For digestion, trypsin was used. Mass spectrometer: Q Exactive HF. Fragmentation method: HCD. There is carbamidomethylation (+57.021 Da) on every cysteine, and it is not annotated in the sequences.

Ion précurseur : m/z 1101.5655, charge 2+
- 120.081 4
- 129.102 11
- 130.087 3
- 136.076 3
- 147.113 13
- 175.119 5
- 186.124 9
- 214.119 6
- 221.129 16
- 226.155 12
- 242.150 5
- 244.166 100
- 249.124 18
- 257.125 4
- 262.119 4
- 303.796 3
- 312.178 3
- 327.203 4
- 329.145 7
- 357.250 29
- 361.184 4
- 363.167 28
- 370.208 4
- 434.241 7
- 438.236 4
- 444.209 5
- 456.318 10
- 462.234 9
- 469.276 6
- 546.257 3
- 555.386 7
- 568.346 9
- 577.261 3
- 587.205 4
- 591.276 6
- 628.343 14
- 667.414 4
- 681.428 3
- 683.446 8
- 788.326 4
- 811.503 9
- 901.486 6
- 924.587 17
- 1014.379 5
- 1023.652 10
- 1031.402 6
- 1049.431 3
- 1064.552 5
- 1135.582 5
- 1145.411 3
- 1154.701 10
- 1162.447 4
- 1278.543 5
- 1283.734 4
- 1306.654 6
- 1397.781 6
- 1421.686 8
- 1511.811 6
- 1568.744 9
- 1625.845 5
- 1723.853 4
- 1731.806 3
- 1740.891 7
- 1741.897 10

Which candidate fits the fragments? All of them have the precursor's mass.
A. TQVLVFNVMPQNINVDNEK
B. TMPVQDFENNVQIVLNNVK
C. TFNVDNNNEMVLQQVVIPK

C fits best.

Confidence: 99%
Labelled peaks: 147.113 y1 +K, 244.166 y2 +P, 357.250 y3 +I, 456.318 y4 +V, 555.386 y5 +V, 683.446 y6 +Q, 811.503 y7 +Q, 924.587 y8 +L, 1023.652 y9 +V, 1154.701 y10 +M, 1283.734 y11 +E, 1397.781 y12 +N, 1511.811 y13 +N, 1740.891 y15 +DN, 249.124 b2 +TF, 363.167 b3 +N, 462.234 b4 +V, 577.261 b5 +D, 1278.543 b11, 129.102 y1-H2O, 130.087 y1-NH3, 226.155 y2-H2O, 1723.853 y15-NH3, 788.326 b7-NH3, 1031.402 b9-NH3, 1162.447 b10-NH3, 221.129 a2, 434.241 a4, 186.124 NV-CO internal, 214.119 NV internal, 242.150 LQ internal, 257.125 QQ internal, 262.119 FN internal, 327.203 QVV internal, 329.145 NVD internal, 361.184 FNV internal, 370.208 LQQ internal, 469.276 VLQQ internal, 120.081 Imm-F, 1741.897 y15 isotope